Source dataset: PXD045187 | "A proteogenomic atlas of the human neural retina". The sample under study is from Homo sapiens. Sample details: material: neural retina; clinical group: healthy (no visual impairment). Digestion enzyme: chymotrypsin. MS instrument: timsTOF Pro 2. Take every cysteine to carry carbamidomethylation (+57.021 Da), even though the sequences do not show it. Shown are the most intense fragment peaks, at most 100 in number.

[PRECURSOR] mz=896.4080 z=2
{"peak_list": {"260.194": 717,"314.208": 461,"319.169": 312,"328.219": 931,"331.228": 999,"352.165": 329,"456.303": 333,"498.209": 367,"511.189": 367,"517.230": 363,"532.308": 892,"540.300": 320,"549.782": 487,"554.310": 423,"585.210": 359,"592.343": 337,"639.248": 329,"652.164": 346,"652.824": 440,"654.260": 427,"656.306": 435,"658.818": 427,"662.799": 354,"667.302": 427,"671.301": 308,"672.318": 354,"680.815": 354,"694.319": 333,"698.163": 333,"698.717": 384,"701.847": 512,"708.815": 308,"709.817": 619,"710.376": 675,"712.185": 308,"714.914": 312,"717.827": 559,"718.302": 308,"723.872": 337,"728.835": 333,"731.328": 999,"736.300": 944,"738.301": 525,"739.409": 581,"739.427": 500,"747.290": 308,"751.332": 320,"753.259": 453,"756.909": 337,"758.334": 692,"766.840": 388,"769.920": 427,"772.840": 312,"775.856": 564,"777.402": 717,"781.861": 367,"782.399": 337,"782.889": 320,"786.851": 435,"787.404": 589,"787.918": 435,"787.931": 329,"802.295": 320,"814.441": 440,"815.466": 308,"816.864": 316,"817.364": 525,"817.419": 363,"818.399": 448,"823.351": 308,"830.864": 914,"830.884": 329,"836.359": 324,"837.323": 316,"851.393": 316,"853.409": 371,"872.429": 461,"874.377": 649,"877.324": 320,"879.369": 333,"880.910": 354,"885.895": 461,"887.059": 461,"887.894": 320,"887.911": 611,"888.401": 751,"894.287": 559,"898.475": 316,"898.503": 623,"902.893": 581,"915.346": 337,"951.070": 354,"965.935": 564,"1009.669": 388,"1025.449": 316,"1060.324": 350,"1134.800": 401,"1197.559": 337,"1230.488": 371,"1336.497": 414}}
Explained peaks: 694.32 y6; 823.35 y7; 1336.50 y11; 739.41 b6; 731.33 b12++; 766.84 b13++; 830.86 b14++; 874.38 y8-CH4SO; 758.33 b13-NH3++; 887.89 p-NH3++
Matches:
- LDVKPWDDETDM[Oxidation]AQL, 0.90
Modified residues: oxidation on M12; Mass error: -1.0 ppm; Intensity explained: 13%; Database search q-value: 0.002; Source protein: Elongation factor 1-delta (EEF1D, P29692); Protein positions: 200-214; Observed mass: 1790.801 Da; Order taken from the database: L1-K4, P5-W6, T10-M12